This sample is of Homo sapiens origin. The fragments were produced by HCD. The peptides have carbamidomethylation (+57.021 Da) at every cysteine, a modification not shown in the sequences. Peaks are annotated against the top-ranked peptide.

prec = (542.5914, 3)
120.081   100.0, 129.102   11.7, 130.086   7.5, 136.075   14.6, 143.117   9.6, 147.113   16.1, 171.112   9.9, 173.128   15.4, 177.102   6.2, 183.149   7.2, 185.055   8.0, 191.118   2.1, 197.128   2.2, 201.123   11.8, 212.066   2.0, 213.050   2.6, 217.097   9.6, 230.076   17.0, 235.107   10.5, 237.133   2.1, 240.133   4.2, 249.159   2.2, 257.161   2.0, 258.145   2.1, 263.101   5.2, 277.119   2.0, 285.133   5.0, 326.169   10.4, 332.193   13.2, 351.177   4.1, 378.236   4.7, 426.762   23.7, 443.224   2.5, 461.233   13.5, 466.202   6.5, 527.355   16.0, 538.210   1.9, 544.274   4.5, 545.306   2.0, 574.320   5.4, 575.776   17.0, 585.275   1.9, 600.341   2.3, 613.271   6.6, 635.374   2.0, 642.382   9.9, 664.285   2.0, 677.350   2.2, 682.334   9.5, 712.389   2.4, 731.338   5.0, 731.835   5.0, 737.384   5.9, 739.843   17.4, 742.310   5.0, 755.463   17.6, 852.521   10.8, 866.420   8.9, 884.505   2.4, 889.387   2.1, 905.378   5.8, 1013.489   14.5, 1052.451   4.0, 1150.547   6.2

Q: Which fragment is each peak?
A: 120.08 (immonium F), 739.84 (y12(2+)), 230.08 (int. DN), 575.78 (y9(2+)), 147.11 (y1), 136.08 (immonium Y), 1013.49 (y8), 461.23 (y4), 332.19 (y3), 129.10 (y1-18), 235.11 (a2), 682.33 (y11(2+)), 866.42 (y7), 130.09 (y1-17), 613.27 (b5), 466.20 (int. DNVH), 1150.55 (y9), 737.38 (y6), 574.32 (y5), 263.10 (b2), 285.13 (int. HF), 351.18 (int. NVH), 1052.45 (b8), 443.22 (y4-18), 258.15 (y2-17), 889.39 (b7), 237.13 (int. VH), 257.16 (y2-18), 277.12 (int. FE), 585.28 (a5)

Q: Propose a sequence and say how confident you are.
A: FDNVHFEYIEGQK - secure

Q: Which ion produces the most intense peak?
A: It is immonium F at m/z 120.081: the immonium ion of phenylalanine.

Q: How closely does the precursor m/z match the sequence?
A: Against the calculated m/z of 542.5913, the error is +0.1 ppm.

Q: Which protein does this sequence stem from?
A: Iron-sulfur clusters transporter ABCB7, mitochondrial (ABCB7, O75027), residues 474 to 486.

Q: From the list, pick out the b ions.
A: b2, b5, b7 and b8.